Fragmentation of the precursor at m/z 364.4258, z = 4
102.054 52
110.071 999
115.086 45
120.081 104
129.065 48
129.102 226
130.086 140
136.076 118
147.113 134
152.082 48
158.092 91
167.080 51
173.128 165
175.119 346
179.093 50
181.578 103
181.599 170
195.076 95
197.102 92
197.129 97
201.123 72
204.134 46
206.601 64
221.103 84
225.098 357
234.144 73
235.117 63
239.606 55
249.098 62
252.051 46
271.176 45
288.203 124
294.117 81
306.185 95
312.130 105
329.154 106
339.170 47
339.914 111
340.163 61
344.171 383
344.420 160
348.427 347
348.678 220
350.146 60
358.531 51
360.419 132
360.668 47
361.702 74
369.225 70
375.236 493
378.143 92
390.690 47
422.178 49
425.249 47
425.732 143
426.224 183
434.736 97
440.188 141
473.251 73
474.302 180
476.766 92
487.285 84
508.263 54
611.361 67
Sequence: SHSQM[+15.9949]QEHVSLR, high
Explained intensity: 56%
Organism: Homo sapiens
Neutral mass: 1453.674 Da
Fragment ions: 110.071 = Imm-H, 375.236 = y3+, 225.098 = b2+, 348.427 = prec-CH4SO++++, 175.119 = y1+, 348.678 = prec-CH4SO++++ 13C, 426.224 = y7-NH3++, 474.302 = y4+, 173.128 = SL-CO internal, 425.732 = y7-H2O++, 440.188 = b4+, 288.203 = y2+, 312.130 = b3+, 434.736 = y7++, 306.185 = y5++, 197.102 = a2+, 158.092 = y1-NH3+, 294.117 = b5++, 361.702 = y6-H2O++, 201.123 = SL internal, 611.361 = y5+, 102.054 = Imm-E, 422.178 = b4-H2O+, 339.170 = y8+++, 271.176 = y2-NH3+

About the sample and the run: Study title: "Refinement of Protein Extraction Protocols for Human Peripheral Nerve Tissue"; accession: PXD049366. Sample source (organism): Homo sapiens. Recorded for this sample: material: sural nerve tissue, fresh frozen; extract: RIPA buffer then 8 M urea, Bullet Blender; dose: 10000 µg tissue. The digestion used trypsin. Run on Orbitrap Eclipse, fragmented with HCD.